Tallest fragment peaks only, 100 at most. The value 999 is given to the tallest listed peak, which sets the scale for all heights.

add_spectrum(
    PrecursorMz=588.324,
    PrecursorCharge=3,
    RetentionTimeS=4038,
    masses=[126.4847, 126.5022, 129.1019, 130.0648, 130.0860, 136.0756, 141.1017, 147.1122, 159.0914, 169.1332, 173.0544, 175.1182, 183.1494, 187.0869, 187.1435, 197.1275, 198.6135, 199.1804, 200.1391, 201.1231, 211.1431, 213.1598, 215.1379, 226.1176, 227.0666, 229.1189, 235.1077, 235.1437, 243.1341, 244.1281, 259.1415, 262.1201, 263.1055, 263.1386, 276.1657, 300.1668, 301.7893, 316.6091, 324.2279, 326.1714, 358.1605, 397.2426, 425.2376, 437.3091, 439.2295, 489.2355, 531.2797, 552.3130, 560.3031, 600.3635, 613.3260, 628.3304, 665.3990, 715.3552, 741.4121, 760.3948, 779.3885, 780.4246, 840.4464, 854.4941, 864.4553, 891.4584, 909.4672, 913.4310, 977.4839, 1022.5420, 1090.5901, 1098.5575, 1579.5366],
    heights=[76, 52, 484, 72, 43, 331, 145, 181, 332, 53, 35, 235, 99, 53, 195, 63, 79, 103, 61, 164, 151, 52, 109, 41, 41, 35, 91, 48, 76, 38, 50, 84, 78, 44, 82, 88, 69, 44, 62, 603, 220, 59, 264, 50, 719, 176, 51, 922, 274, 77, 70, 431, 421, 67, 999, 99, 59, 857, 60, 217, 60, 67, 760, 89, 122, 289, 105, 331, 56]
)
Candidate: SSDKPIIIEDILYTR
Est. probability: 99%
Modifications: none
Calculated monoisotopic mass: 1761.9513 Da
Bonds covered: 9 of 14
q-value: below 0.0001
Protein match: Glutamate--tRNA ligase, mitochondrial (SMACR_01900, A0A8S8ZYM0)
Position in protein: 180-194
Organism: Sordaria macrospora
Observed mass: 1761.950 Da
Identified fragments:
741.4121  b7
552.3130  y4
780.4246  y6
909.4672  y7
439.2295  y3
628.3304  b6
665.3990  y5
136.0756  immonium Y
1098.5575  b10
1022.5420  y8
175.1182  y1
358.1605  int IED
854.4941  b8
201.1231  int DI-CO
211.1431  int PI
215.1379  int IE-CO
183.1494  int PI-CO
276.1657  y2
243.1341  int IE
891.4584  y7-H2O
324.2279  int PII
259.1415  y2-NH3
437.3091  int PIII
244.1281  int DK
229.1189  int DI

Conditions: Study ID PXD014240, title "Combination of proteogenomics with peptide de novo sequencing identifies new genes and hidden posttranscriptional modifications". The sample analysed here came from Sordaria macrospora. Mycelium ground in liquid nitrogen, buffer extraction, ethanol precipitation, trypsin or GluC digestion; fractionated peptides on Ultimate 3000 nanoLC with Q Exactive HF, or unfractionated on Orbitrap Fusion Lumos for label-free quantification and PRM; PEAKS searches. Cleaved with trypsin.